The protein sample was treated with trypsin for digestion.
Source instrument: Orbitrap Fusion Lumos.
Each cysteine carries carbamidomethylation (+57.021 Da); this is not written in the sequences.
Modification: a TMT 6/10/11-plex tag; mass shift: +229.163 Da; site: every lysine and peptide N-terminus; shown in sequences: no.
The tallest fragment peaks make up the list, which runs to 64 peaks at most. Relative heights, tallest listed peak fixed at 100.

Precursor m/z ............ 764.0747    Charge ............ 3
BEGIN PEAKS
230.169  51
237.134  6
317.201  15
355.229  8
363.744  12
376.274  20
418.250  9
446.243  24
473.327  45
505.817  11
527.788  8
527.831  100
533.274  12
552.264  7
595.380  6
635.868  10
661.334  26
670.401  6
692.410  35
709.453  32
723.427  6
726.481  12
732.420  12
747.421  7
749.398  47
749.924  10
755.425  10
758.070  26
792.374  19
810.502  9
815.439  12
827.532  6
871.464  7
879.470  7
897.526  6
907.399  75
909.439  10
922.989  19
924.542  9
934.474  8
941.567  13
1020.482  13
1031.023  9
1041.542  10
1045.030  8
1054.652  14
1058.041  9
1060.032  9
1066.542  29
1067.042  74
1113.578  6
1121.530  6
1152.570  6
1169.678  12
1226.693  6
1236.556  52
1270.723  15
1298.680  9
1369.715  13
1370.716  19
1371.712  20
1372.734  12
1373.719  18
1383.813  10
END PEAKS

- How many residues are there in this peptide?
  It has 16 residues.

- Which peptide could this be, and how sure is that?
  - SESQMDITDINTPRPK (99%)

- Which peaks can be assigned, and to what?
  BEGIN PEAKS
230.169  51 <cleaved tag>
237.134  6 <?>
317.201  15 <b1>
355.229  8 <y4-NH3^2>
363.744  12 <y4^2>
376.274  20 <y1>
418.250  9 <a2>
446.243  24 <b2>
473.327  45 <y2>
505.817  11 <?>
527.788  8 <?>
527.831  100 <y7^2>
533.274  12 <b3>
552.264  7 <?>
595.380  6 <?>
635.868  10 <y9^2>
661.334  26 <b4>
670.401  6 <?>
692.410  35 <y10^2>
709.453  32 <y4-NH3>
723.427  6 <?>
726.481  12 <y4>
732.420  12 <?>
747.421  7 <?>
749.398  47 <?>
749.924  10 <y11^2>
755.425  10 <?>
758.070  26 <precursor-H2O^3>
792.374  19 <b5>
810.502  9 <y5-NH3>
815.439  12 <y12^2>
827.532  6 <y5>
871.464  7 <?>
879.470  7 <y13^2>
897.526  6 <?>
907.399  75 <b6>
909.439  10 <b14^2>
922.989  19 <y14^2>
924.542  9 <y6-NH3>
934.474  8 <?>
941.567  13 <y6>
1020.482  13 <b7>
1031.023  9 <?>
1041.542  10 <?>
1045.030  8 <?>
1054.652  14 <y7>
1058.041  9 <?>
1060.032  9 <?>
1066.542  29 <?>
1067.042  74 <?>
1113.578  6 <?>
1121.530  6 <b8>
1152.570  6 <?>
1169.678  12 <y8>
1226.693  6 <?>
1236.556  52 <b9>
1270.723  15 <y9>
1298.680  9 <?>
1369.715  13 <?>
1370.716  19 <?>
1371.712  20 <?>
1372.734  12 <?>
1373.719  18 <?>
1383.813  10 <y10>
END PEAKS

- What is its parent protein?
  Neprilysin (MME, A0ABI7WS94), residues 4 to 19.

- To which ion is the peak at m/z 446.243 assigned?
  m/z 446.243 = b2; the first 2 residues (SE), charge 1+.

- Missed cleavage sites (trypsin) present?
  Zero.

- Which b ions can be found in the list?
  b1, b2, b3, b4, b5, b6, b7, b8, b9 and b14.